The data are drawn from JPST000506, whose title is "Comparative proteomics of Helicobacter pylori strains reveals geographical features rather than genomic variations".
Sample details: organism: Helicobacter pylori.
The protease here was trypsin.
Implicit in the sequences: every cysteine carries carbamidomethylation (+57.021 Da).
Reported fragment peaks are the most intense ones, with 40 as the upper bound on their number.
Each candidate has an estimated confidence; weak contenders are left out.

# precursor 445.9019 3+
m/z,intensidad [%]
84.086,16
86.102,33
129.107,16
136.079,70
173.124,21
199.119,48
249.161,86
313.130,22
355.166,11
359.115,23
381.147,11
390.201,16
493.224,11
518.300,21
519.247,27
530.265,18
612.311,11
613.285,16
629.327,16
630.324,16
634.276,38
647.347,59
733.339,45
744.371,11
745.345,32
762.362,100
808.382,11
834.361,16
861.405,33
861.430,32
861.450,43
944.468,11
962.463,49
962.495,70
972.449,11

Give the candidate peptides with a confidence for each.
IYPTVDENTRK, probability 99%

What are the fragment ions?
249.161 a2, 359.115 int(DEN), 518.300 y4, 530.265 y9^2+, 629.327 y5-H2O, 630.324 y5-NH3, 647.347 y5, 744.371 y6-H2O, 745.345 y6-NH3, 762.362 y6, 861.450 y7, 944.468 y8-H2O, 962.495 y8

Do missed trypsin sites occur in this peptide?
1, after R10.

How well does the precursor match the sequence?
Referenced to the computed m/z of 445.9016, the error is +0.6 ppm.